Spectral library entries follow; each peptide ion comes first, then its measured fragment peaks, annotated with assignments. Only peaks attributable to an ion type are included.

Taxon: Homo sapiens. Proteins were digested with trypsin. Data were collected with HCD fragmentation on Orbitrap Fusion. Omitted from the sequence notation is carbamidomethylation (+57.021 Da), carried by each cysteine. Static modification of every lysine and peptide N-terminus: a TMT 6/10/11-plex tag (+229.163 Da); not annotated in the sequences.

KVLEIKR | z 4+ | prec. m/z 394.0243
158.09 : 11 [y1-NH3]
175.12 : 63 [y1]
230.17 : 100 [tag ion]
294.22 : 17 [b1(2+)]
323.23 : 35 [y3(2+)]
343.75 : 29 [b2(2+)]
400.29 : 35 [b3(2+)]
464.82 : 75 [b4(2+)]
466.99 : 33 [b6(3+)]
493.83 : 13 [y6(2+)]
515.35 : 20 [y2-NH3]
P(correct): 0.95

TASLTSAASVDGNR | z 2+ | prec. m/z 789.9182
175.12 : 18 [y1]
230.17 : 27 [tag ion]
303.22 : 7 [a1]
329.16 : 5 [y3-NH3]
331.22 : 20 [b1]
346.18 : 100 [y3]
374.26 : 4 [a2]
402.25 : 14 [b2]
444.18 : 5 [y4-NH3]
489.29 : 16 [b3]
574.38 : 5 [a4]
602.37 : 14 [b4]
703.42 : 15 [b5]
718.35 : 7 [y7]
772.45 : 6 [b6-H2O]
780.91 : 26 [precursor-H2O(2+)]
781.41 : 27 [precursor-NH3(2+)]
843.48 : 6 [b7-H2O]
861.49 : 14 [b7]
876.42 : 12 [y9]
932.53 : 15 [b8]
977.46 : 21 [y10]
1001.55 : 6 [b9-H2O]
1019.56 : 14 [b9]
1090.54 : 10 [y11]
1100.62 : 6 [b10-H2O]
1177.58 : 20 [y12]
1233.65 : 47 [b11]
1248.62 : 23 [y13]
P(correct): 0.99

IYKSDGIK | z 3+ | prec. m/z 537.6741
230.17 : 73 [tag ion]
315.26 : 13 [a1]
343.25 : 21 [b1]
376.28 : 50 [y1]
506.32 : 71 [b2]
533.32 : 100 [b5(2+)]
546.38 : 74 [y3]
553.35 : 11 [y6(2+)]
634.88 : 44 [y7(2+)]
748.44 : 12 [y5]
P(correct): 0.95

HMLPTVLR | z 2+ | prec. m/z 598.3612
110.07 : 19 [H immonium]
175.12 : 79 [y1]
230.17 : 100 [tag ion]
271.18 : 15 [y2-NH3]
339.23 : 20 [a1]
367.23 : 52 [b1]
396.23 : 20 [b5-H2O(2+)]
498.27 : 48 [b2]
568.34 : 11 [y5-NH3]
585.37 : 38 [y5]
611.35 : 74 [b3]
698.46 : 31 [y6]
809.46 : 22 [b5]
829.49 : 76 [y7]
908.52 : 30 [b6]
1021.61 : 16 [b7]
P(correct): 0.99

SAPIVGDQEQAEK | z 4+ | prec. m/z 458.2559
101.07 : 10 [Q immonium]
102.05 : 6 [E immonium]
173.06 : 6 [int. GD]
230.17 : 13 [tag ion]
240.10 : 5 [int. QE-H2O]
244.09 : 5 [int. DQ]
244.16 : 4 [y2-H2O(2+)]
258.11 : 7 [int. QE]
272.12 : 5 [int. VGD]
301.11 : 8 [int. GDQ]
317.20 : 6 [b1]
343.71 : 3 [y4-H2O(2+)]
360.24 : 6 [a2]
376.28 : 46 [y1]
388.24 : 100 [b2]
400.18 : 3 [int. VGDQ]
430.16 : 5 [int. GDQE]
485.29 : 11 [b3]
487.31 : 12 [y2-H2O]
505.32 : 46 [y2]
558.35 : 3 [y3-H2O]
570.38 : 19 [a4]
576.36 : 51 [y3]
598.38 : 79 [b4]
687.39 : 9 [y4-NH3]
697.45 : 14 [b5]
704.41 : 15 [y4]
754.47 : 4 [b6]
833.46 : 8 [y5]
869.49 : 6 [b7]
P(correct): 0.99